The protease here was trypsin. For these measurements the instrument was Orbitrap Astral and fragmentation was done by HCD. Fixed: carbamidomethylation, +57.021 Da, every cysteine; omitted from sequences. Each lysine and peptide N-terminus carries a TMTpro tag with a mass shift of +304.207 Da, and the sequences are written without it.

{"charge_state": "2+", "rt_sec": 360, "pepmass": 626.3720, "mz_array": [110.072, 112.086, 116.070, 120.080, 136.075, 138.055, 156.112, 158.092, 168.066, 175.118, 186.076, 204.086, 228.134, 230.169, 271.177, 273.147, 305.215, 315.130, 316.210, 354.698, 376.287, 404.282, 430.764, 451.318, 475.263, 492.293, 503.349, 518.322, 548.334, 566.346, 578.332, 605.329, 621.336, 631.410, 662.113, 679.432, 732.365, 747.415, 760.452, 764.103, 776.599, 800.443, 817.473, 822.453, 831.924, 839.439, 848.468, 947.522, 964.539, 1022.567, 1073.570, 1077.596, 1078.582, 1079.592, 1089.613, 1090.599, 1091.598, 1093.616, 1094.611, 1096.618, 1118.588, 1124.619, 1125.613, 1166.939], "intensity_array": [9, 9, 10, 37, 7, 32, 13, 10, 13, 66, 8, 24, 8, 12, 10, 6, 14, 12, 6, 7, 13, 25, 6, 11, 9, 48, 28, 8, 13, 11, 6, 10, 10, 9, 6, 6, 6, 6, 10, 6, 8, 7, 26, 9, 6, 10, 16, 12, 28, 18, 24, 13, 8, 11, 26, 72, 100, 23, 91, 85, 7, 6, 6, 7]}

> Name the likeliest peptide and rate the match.
VVQEGFLR (prob. 0.99)

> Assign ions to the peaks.
175.118 y1 +R, 492.293 y4 +GFL, 621.336 y5 +E, 848.468 y7 +VQ, 404.282 b1 +V, 503.349 b2 +V, 631.410 b3 +Q, 760.452 b4 +E, 817.473 b5 +G, 964.539 b6 +F, 158.092 y1-NH3, 271.177 y2-NH3, 475.263 y4-NH3, 732.365 y6-NH3, 800.443 b5-NH3, 947.522 b6-NH3, 376.287 a1, 315.130 internal QEG, 112.086 R-NH3 immonium, 120.080 F immonium, 305.215 whole tag

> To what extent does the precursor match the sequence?
The computed m/z is 626.3727; the error is therefore -1.0 ppm.

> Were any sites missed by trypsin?
No site was missed.